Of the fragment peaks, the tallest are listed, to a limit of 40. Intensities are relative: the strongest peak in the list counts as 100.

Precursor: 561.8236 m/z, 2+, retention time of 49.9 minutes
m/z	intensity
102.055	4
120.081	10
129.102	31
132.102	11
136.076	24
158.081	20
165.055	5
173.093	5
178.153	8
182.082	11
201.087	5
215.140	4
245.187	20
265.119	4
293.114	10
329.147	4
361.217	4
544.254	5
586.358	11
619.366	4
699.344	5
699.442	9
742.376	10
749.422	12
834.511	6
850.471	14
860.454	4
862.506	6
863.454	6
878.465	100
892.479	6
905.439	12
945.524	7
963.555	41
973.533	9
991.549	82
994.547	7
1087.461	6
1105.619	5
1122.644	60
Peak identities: 102.06 Imm-E, 132.10 y1, 136.08 Imm-Y, 245.19 y2, 265.12 int YE-CO, 293.11 int YE, 586.36 b5, 749.42 b6, 850.47 a7, 860.45 b7-H2O, 878.47 b7, 963.56 a8, 973.53 b8-H2O, 991.55 b8, 994.55 y8, 1122.64 precursor
Match: KTKEVYELL
Reliability: 0.98
Other candidates: none
Elemental formula: C52H87N11O16
Calculated mass: 1121.6332 Da
Precursor mass error: -0.5 ppm
Backbone bonds with an ion: 5 of 8
Protein: Bifunctional phosphoribosylaminoimidazole carboxylase/phosphoribosylaminoimidazole succinocarboxamide synthetase (PAICS, P22234)
Residues the ladder does not order: T2-V5

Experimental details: Species: Homo sapiens. Recorded for this sample: strain: HCT116; material: colon cancer cells. Measurement was carried out with no protease digestion. Measured on Orbitrap Fusion Lumos.